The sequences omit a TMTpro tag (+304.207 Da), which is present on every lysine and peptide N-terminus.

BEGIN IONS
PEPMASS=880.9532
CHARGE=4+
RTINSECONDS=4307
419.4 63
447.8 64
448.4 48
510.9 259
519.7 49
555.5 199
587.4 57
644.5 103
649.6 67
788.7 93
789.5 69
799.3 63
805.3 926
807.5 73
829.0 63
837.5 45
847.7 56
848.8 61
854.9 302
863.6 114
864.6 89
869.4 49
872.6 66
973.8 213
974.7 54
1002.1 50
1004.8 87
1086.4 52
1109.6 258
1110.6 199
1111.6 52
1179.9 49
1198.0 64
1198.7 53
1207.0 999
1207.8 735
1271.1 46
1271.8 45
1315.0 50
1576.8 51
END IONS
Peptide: GPQGYSSGAPGSYKPISDPTADFLESQR, 0.90
Mods: only the fixed ones
Formula: C143[13C]14H240N36[15N]4O51
Matched intensity: 44%
Bonds covered: 8 of 27
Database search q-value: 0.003
Protein: Protein 4.1 homolog (cora, Q9V8R9)
Taxon: Drosophila melanogaster
Order not shown by the fragments: G1-Q3, S6-A9, P10-S12, P15-D18, P19-R28
Peak assignments:
y19++ 1207.0
b8-H2O++ 510.9
b9 1109.6
b14++ 973.8
b9++ 555.5
b9 M+1 1110.6
b4 644.5
y14++ 788.7
y15++ 1004.8
b5 807.5
b3 587.4
y16++ 1086.4
b18++ 1179.9

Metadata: Sample from Drosophila melanogaster. Sample conditions: material: larval brain; extract: streptavidin pull-down of biotinylated proteins. The sample was digested using trypsin. Note that the data were acquired on Orbitrap Fusion Lumos with CID fragmentation. Fragment tolerance: 0.5 m/z.